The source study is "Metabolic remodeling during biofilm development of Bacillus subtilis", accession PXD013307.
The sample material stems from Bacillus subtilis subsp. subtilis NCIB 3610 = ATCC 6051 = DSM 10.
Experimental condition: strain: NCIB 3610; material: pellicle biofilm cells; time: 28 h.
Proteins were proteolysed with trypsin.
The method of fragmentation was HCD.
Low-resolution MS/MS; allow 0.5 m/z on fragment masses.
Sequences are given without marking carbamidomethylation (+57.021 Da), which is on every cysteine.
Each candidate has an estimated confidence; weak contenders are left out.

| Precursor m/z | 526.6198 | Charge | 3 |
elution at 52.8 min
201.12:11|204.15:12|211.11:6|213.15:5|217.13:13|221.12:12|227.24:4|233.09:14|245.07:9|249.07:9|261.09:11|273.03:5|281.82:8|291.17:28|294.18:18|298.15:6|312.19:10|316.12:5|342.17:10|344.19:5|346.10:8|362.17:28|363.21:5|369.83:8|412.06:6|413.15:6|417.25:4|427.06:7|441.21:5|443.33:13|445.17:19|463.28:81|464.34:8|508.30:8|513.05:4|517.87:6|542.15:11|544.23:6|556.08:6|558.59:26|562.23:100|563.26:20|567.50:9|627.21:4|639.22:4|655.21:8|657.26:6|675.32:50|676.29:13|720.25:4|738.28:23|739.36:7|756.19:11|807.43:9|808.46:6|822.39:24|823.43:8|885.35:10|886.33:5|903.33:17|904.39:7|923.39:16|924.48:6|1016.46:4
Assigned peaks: 204.15: y2 +GK; 291.17: y3 +S; 362.17: y4 +A; 463.28: y5 +T; 562.23: y6 +V; 281.82: y6^2; 675.32: y7 +L; 822.39: y8 +F; 923.39: y9 +T; 567.50: y11^2 +PL; 201.12: b2 +VT; 316.12: b3 +D; 542.15: b5 +EP; 655.21: b6 +L; 756.19: b7 +T; 903.33: b8 +F; 1016.46: b9 +L; 344.19: y4-18; 544.23: y6-18; 298.15: b3-18; 427.06: b4-18; 738.28: b7-18; 885.35: b8-18; 443.33: b8-18^2; 445.17: b4 or y5-18; 558.59: b10^2 or y11-18^2; 363.21: y4 isotope; 464.34: y5 isotope; 563.26: y6 isotope; 676.29: y7 isotope; 739.36: b7-18 isotope; 823.43: y8 isotope; 886.33: b8-18 isotope; 904.39: b8 isotope; 924.48: y9 isotope
What it could be:
#1 VTDEPLTFLVTASGK (0.99)
Mods: none; Molecular formula: C71H116N16O24; Theoretical neutral mass: 1576.8348 Da; Error: +1.7 ppm; Intensity explained: 74%; Protein match: Methylthioribulose-1-phosphate dehydratase (mtnB, O31668); Organism: Bacillus subtilis; Measured neutral mass: 1576.838 Da; Order not shown by the fragments: V1-T2, G14-K15